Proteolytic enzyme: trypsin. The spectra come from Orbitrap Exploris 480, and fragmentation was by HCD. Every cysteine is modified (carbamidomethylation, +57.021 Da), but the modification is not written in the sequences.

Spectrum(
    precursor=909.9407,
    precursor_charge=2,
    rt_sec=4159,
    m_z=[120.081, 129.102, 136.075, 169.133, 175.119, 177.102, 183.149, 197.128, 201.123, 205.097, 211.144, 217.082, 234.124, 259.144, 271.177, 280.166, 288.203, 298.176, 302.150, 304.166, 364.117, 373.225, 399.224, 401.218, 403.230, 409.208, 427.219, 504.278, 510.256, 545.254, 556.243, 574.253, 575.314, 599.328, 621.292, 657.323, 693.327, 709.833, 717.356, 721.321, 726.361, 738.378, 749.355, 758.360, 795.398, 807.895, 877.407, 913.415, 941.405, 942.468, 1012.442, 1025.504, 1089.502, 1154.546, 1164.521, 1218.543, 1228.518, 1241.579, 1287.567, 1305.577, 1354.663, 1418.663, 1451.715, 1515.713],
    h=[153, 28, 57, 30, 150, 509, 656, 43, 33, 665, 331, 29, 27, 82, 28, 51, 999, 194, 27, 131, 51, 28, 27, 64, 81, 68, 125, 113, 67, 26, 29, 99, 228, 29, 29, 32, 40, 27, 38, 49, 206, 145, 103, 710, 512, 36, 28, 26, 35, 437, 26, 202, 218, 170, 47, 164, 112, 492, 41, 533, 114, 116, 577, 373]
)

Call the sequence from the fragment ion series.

Charge 2+ and m/z 909.9407 put the neutral mass of the precursor at 1817.867 Da.

y series | from C-terminus | start H2O + H+ (19.018):
y1 175.119: +156.101 = R
y2 288.203: +113.084 = L/I
y3 403.230: +115.027 = D
y4 504.278: +101.048 = T
y5 575.314: +71.036 = A
y6 738.378: +163.064 = Y
y7 795.398: +57.020 = G
y8 942.468: +147.070 = F
y9 1089.502: +147.034 = M(+15.99)
y10 1218.543: +129.041 = E
y11 1305.577: +87.034 = S
y12 1418.663: +113.086 = L/I
y13 1515.713: +97.050 = P
Intact peptide (MH+) less the final y ion: 303.16 = tentatively F + R, order unknown

The b ladder begins at 1.007 (a proton) and is read from the N-terminus:
b2 205.097: +204.090 = tentatively F + G, order unknown
b3 304.166: +99.069 = V
b4 401.218: +97.052 = P
b ion 877.407: +476.189 = a gap that this step does not resolve

So far the sequence reads [gap 204.090]VPLSEM[Oxidation]FGYATDLR, with masses in place of the unread parts. Mass does not tell L from I, so L stands for either.

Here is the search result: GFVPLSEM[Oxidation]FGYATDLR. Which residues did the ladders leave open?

204.090 Da is GF, whose residues add up to 204.090.
The whole peptide comes to 1817.866 Da, against 1817.867 measured.

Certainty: near certain
Peak labels: 120.081 [immonium F], 136.075 [immonium Y], 169.133 [int(VP-CO)], 175.119 [y1], 177.102 [a2], 183.149 [int(PL-CO)], 197.128 [int(VP)], 201.123 [int(LS)], 205.097 [b2], 211.144 [int(PL)], 217.082 [int(SE)], 271.177 [y2-NH3], 280.166 [int(PLS-H2O)], 288.203 [y2], 298.176 [int(PLS)], 304.166 [b3], 364.117 [int(SEM[Oxidation])], 373.225 [a4], 401.218 [b4], 403.230 [y3], 427.219 [int(PLSE)], 504.278 [y4], 545.254 [y9^2], 574.253 [int(PLSEM[Oxidation])], 575.314 [y5], 709.833 [y12^2], 721.321 [int(PLSEM[Oxidation]F)], 726.361 [y13-CH4SO^2], 738.378 [y6], 749.355 [y13-H2O^2], 758.360 [y13^2], 795.398 [y7], 807.895 [y14^2], 877.407 [b8], 942.468 [y8], 1025.504 [y9-CH4SO], 1089.502 [y9], 1154.546 [y10-CH4SO], 1218.543 [y10], 1241.579 [y11-CH4SO], 1287.567 [y11-H2O], 1305.577 [y11], 1354.663 [y12-CH4SO], 1418.663 [y12], 1451.715 [y13-CH4SO], 1515.713 [y13]